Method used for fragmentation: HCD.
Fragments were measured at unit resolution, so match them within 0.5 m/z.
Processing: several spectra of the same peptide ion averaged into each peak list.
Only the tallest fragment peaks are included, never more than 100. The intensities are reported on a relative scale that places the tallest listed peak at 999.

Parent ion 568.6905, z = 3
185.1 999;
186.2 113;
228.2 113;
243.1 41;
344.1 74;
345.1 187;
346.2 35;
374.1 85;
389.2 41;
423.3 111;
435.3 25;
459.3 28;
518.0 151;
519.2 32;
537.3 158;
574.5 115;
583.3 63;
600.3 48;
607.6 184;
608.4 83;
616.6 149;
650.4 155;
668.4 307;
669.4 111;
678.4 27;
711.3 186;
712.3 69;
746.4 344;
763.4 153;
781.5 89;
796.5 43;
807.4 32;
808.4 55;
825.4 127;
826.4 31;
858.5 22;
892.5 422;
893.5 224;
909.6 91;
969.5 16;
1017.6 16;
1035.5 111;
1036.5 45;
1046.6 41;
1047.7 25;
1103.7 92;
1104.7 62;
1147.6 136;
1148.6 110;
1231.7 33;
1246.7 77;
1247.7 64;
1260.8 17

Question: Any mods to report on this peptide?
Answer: No, nothing to report.

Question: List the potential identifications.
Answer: VIFIQGHQIPLIVVK [99%]

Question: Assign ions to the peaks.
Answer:
185.1 a2
228.2 y2-H2O
345.1 y3
389.2 b7-H2O²⁺
583.3 b5-H2O
616.6 y11²⁺
650.4 y6-H2O
668.4 y6
669.4 y6 isotope
746.4 y13²⁺
781.5 y7
909.6 y8
1046.6 y9
1047.7 y9 isotope
1103.7 y10
1104.7 y10 isotope
1231.7 y11
1246.7 b11
1247.7 b11 isotope

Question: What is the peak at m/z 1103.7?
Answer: m/z 1103.7, ion y10, the last 10 residues (GHQIPLIVVK), charge 1+.

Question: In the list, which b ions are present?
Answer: b11.